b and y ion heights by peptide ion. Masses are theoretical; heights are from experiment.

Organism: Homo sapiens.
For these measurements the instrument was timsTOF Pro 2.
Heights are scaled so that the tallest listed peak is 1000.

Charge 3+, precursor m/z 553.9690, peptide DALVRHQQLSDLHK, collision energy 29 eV
284.172: 562 <y2> / 346.696: 356 <b6(2+)> / 397.256: 587 <y3> / 399.224: 629 <b4> / 474.754: 768 <b8(2+)> / 512.283: 283 <y4> / 531.296: 629 <b9(2+)> / 553.291: 356 <y9(2+)> / 555.325: 289 <b5> / 574.812: 835 <b10(2+)>
599.315: 459 <y5> / 631.342: 784 <y10(2+)> / 632.326: 948 <b11(2+)> / 680.876: 1000 <y11(2+)> / 688.868: 598 <b12(2+)> / 692.384: 412 <b6> / 712.399: 366 <y6> / 737.418: 778 <y12(2+)> / 757.397: 778 <b13(2+)> / 772.936: 557 <y13(2+)>
820.442: 376 <b7> / 840.457: 217 <y7> / 948.501: 309 <b8> / 968.516: 490 <y8> / 1061.585: 356 <b9> / 1263.644: 361 <b11> / 1376.728: 294 <b12>

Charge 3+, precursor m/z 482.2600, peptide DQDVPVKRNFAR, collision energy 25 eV
244.093: 317 <b2> / 393.224: 202 <y3> / 445.770: 68 <y7(2+)> / 494.296: 281 <y8(2+)> / 507.267: 294 <y4> / 601.344: 1000 <y10(2+)> / 663.369: 238 <y5> / 665.373: 221 <y11(2+)>

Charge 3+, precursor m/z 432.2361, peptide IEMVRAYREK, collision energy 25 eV
243.134: 88 <b2> / 276.155: 31 <y2> / 374.174: 35 <b3> / 411.733: 60 <y6(2+)> / 432.226: 72 <b7(2+)> / 432.257: 52 <y3> / 461.267: 75 <y7(2+)> / 510.276: 63 <b8(2+)> / 526.787: 849 <y8(2+)> / 574.798: 64 <b9(2+)>
591.308: 1000 <y9(2+)> / 595.320: 35 <y4> / 629.344: 35 <b5> / 666.357: 56 <y5> / 822.458: 28 <y6> / 863.444: 32 <b7> / 921.526: 26 <y7>

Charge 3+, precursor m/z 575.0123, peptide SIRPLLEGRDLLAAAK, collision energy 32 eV
201.123: 273 <b2> / 218.150: 176 <y2> / 289.187: 182 <y3> / 357.224: 314 <b3> / 360.224: 190 <y4> / 457.775: 198 <y9(2+)> / 473.308: 275 <y5> / 511.809: 224 <b9(2+)> / 567.361: 304 <b5> / 569.322: 504 <b10(2+)>
586.392: 133 <y6> / 625.864: 398 <b11(2+)> / 680.445: 243 <b6> / 682.406: 947 <b12(2+)> / 683.906: 335 <y13(2+)> / 701.419: 212 <y7> / 717.925: 659 <b13(2+)> / 753.444: 1000 <b14(2+)> / 788.962: 257 <b15(2+)> / 809.488: 365 <b7>
1043.584: 200 <y10> / 1156.668: 80 <y11>

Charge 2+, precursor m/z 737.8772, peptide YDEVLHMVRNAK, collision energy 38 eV
332.193: 617 <y3> / 408.140: 291 <b3> / 488.294: 660 <y4> / 507.209: 589 <b4> / 587.362: 603 <y5> / 620.293: 631 <b5> / 718.403: 1000 <y6> / 757.352: 589 <b6> / 855.462: 553 <y7> / 888.392: 220 <b7>
968.546: 674 <y8> / 987.460: 631 <b8> / 1067.614: 716 <y9> / 1196.657: 71 <y10> / 1328.642: 397 <b11>

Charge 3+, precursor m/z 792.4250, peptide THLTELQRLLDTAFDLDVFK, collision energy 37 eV
239.114: 150 <b2> / 294.181: 330 <y2> / 352.198: 343 <b3> / 368.697: 415 <y6(2+)> / 393.250: 389 <y3> / 453.246: 461 <b4> / 508.277: 356 <y4> / 546.812: 317 <b9(2+)> / 582.288: 402 <b5> / 603.354: 366 <b10(2+)>
621.361: 278 <y5> / 660.867: 735 <b11(2+)> / 695.372: 304 <b6> / 711.391: 431 <b12(2+)> / 736.388: 75 <y6> / 746.910: 337 <b13(2+)> / 776.922: 431 <y13(2+)> / 820.444: 235 <b14(2+)> / 823.431: 225 <b7> / 840.951: 369 <y14(2+)>
877.957: 412 <b15(2+)> / 883.456: 203 <y7> / 897.493: 369 <y15(2+)> / 954.493: 242 <y8> / 962.015: 402 <y16(2+)> / 992.013: 327 <b17(2+)> / 1012.539: 1000 <y17(2+)> / 1041.547: 376 <b18(2+)> / 1055.541: 585 <y9> / 1069.081: 402 <y18(2+)>
1137.610: 356 <y19(2+)> / 1170.568: 320 <y10> / 1205.700: 190 <b10> / 1283.652: 216 <y11> / 1396.736: 131 <y12> / 1421.775: 242 <b12>

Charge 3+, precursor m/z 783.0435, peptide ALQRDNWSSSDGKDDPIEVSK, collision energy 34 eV
544.285: 1000 <y10(2+)> / 672.393: 680 <y6> / 698.358: 800 <b6> / 838.369: 848 <b15(2+)> / 1057.493: 296 <b19(2+)> / 1260.560: 520 <b11>

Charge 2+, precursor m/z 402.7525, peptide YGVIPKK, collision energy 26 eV
221.092: 615 <b2> / 275.208: 565 <y2> / 320.160: 845 <b3> / 372.261: 785 <y3> / 485.345: 590 <y4> / 530.297: 570 <b5> / 584.413: 250 <y5> / 641.434: 1000 <y6>

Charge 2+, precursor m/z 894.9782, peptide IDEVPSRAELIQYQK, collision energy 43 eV
275.171: 773 <y2> / 358.161: 1000 <b3> / 438.235: 568 <y3> / 457.229: 659 <b4> / 566.293: 636 <y4> / 679.377: 697 <y5> / 868.452: 424 <b8> / 992.541: 689 <y8> / 997.495: 674 <b9> / 1223.663: 417 <b11>
1351.722: 227 <b12> / 1514.785: 417 <b13> / 1642.844: 189 <b14>

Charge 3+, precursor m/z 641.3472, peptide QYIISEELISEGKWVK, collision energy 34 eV
405.213: 322 <b3> / 432.261: 475 <y3> / 473.771: 51 <y8(2+)> / 530.313: 199 <y9(2+)> / 617.377: 536 <y5> / 659.356: 689 <y11(2+)> / 702.872: 464 <y12(2+)> / 759.414: 1000 <y13(2+)> / 815.956: 541 <y14(2+)> / 833.452: 842 <y7>
863.415: 428 <b7> / 897.488: 153 <y15(2+)> / 946.536: 898 <y8> / 976.499: 449 <b8> / 1059.620: 367 <y9> / 1089.583: 454 <b9>

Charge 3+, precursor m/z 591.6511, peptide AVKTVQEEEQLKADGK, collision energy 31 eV
444.743: 240 <y8(2+)> / 628.330: 280 <b11(2+)> / 687.349: 191 <y12(2+)> / 737.873: 160 <y13(2+)> / 756.425: 154 <b7> / 801.920: 1000 <y14(2+)> / 813.920: 118 <b15(2+)> / 851.455: 89 <y15(2+)> / 885.468: 112 <b8> / 888.479: 118 <y8>

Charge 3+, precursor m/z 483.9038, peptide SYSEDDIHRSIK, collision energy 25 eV
251.103: 118 <b2> / 260.197: 119 <y2> / 377.240: 312 <y6(2+)> / 434.754: 203 <y7(2+)> / 492.267: 475 <y8(2+)> / 503.330: 205 <y4> / 556.788: 173 <y9(2+)> / 600.304: 1000 <y10(2+)> / 640.389: 252 <y5> / 652.299: 186 <b11(2+)>
681.836: 136 <y11(2+)> / 697.231: 87 <b6> / 753.473: 192 <y6> / 868.500: 80 <y7> / 983.527: 158 <y8>